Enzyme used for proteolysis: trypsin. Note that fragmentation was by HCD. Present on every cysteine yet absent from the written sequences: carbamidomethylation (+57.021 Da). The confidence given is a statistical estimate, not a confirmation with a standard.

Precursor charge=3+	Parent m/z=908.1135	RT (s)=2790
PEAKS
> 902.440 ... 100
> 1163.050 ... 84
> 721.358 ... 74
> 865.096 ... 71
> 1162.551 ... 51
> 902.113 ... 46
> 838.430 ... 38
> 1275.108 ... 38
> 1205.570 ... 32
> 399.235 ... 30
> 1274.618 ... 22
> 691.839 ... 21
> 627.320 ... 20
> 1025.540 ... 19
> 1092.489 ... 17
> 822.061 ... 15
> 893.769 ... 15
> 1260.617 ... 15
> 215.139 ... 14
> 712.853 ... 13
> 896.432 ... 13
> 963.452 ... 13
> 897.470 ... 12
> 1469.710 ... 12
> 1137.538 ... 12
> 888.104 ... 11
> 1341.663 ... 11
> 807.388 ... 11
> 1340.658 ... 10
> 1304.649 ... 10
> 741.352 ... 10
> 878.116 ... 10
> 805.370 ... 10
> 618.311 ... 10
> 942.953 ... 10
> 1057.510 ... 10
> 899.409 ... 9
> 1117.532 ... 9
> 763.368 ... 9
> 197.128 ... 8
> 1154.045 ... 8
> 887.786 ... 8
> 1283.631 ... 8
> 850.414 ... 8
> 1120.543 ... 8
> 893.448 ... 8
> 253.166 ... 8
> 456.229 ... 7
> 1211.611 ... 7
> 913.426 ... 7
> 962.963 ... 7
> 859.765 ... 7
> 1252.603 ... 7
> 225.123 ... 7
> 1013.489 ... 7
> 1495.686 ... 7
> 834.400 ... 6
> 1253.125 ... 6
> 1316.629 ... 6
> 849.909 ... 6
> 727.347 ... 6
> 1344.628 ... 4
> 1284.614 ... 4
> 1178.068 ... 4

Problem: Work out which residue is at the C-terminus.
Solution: The residue is arginine (R).

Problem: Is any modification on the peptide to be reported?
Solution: Nope.

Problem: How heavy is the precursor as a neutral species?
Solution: The value is 2721.319 Da, the product of (m/z − 1.00728) and 3.

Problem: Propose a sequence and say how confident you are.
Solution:
- EIRPNSTVQWEEVCRPWVSGHR | 99%

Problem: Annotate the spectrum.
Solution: 215.139 (a2); 225.123 (b2-H2O); 399.235 (b3); 456.229 (y4); 618.311 (y10-H2O 2+); 627.320 (y10 2+); 691.839 (y11 2+); 838.430 (y7); 865.096 (y21 3+); 897.470 (b8); 902.113 (prec-H2O 3+); 902.440 (prec-NH3 3+); 913.426 (y14 2+); 942.953 (b15 2+); 962.963 (y15 2+); 1013.489 (y16 2+); 1025.540 (b9); 1137.538 (y9-NH3); 1154.045 (y19-NH3 2+); 1162.551 (y19 2+); 1163.050 (y19 2+ M+1); 1211.611 (b10); 1274.618 (b21 2+); 1275.108 (b21 2+ M+1); 1340.658 (b11); 1341.663 (b11 M+1); 1469.710 (b12)